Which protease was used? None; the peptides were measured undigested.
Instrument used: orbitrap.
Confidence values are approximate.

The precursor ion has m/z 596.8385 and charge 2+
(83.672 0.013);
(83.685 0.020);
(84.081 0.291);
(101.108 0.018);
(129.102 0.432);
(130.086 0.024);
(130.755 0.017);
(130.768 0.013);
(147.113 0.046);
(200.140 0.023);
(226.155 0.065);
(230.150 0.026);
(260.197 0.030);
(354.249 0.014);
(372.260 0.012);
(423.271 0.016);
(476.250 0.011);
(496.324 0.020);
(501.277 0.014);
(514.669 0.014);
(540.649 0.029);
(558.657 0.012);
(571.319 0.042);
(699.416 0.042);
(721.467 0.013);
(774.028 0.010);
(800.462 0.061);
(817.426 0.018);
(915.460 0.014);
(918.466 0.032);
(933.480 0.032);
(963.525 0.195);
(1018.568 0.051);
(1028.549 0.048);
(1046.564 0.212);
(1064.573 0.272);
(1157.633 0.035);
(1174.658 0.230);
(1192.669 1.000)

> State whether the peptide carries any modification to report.
No modifications to list.

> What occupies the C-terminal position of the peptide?
K, that is, lysine.

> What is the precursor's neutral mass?
1191.662 Da, from (m/z − 1.00728) × 2.

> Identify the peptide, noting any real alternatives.
KTYTKSSHLK
Estimated probability: 99%
Close rivals: -

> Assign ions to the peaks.
| m/z | ion |
|---|---|
| 147.113 | y(1) |
| 260.197 | y(2) |
| 571.319 | y(5) |
| 699.416 | y(6) |
| 800.462 | y(7) |
| 963.525 | y(8) |
| 1064.573 | y(9) |
| 230.150 | b(2) |
| 933.480 | b(8) |
| 1046.564 | b(9) |
| 129.102 | y(1)-18 |
| 130.086 | y(1)-17 |
| 476.250 | b(4)-18 |
| 915.460 | b(8)-18 |
| 1028.549 | b(9)-18 |
| 101.108 | a(1) |
| 1018.568 | a(9) |
| 1192.669 | precursor |
| 84.081 | imm(K-17) |

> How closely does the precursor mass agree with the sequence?
That is an error of +1.1 ppm, since the calculated m/z is 596.8379.